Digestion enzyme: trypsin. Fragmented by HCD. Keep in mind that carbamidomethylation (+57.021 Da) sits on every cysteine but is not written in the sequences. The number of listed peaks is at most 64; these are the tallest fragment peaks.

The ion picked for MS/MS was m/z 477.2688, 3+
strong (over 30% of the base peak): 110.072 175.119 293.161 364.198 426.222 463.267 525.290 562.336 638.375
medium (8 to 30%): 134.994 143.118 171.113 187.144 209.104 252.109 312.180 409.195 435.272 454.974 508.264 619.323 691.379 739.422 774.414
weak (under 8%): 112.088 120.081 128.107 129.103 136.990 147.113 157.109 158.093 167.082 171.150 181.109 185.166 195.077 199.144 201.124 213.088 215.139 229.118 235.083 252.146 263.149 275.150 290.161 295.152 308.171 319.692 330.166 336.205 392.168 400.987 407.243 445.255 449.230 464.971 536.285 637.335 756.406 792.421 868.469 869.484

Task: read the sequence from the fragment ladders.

Neutral precursor mass: 1428.785 Da, from m/z 477.2688 at charge 3+.

y ladder, starting at 19.018 for water plus a proton, read from the C-terminus:
y1 175.119: +156.101 = R
y2 312.180: +137.061 = H
y3 426.222: +114.042 = N
y4 525.290: +99.068 = V
y5 638.375: +113.085 = L/I
y6 739.422: +101.047 = T
y7 868.469: +129.047 = E
The gap from the last y ion to the whole peptide (MH+) is 561.32, which corresponds to an unread stretch

In the b series, reading runs from the N-terminus and begins at a proton (1.007):
b(n) 293.161: +292.154 = an unread stretch
b(n) 364.198: +71.037 = A
b(n) 463.267: +99.069 = V
b(n) 562.336: +99.069 = V
b(n) 691.379: +129.043 = E
b(n) 792.421: +101.042 = T

So far the sequence reads [gap 292.154]AVVETLVNHR, with masses in place of the unread parts. Leu and Ile weigh the same, so both are written L.

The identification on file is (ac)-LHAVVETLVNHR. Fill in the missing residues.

Gap 292.154 -> (ac)-LH (292.154)
Whole peptide: calculated 1428.784 Da, measured 1428.785.

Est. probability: 99%
Labelled peaks:
ion	m/z
y4	525.290
b3	364.198
b4	463.267
y3	426.222
immonium H	110.072
b2	293.161
y1	175.119
b5	562.336
y5	638.375
b7-H2O	774.414
b6	691.379
y2	312.180
y6	739.422
TL-CO internal	187.144
y3-NH3	409.195
HA internal	209.104
y4-NH3	508.264
AV-CO internal	143.118
NH internal	252.109
AV internal	171.113
a4	435.272
y7	868.469
y1-NH3	158.093
y4(2+)	263.149
y2-NH3	295.152
b7	792.421
HAVV internal	407.243
VV-CO internal	171.150
TL internal	215.139
HAV internal	308.171
VE internal	229.118
b4-H2O	445.255
y5(2+)	319.692
b2-H2O	275.150
VV internal	199.144
HA-CO internal	181.109
a3	336.205
VET internal	330.166
a1	128.107
VE-CO internal	201.124
immonium R-NH3	112.088
y1-H2O	157.109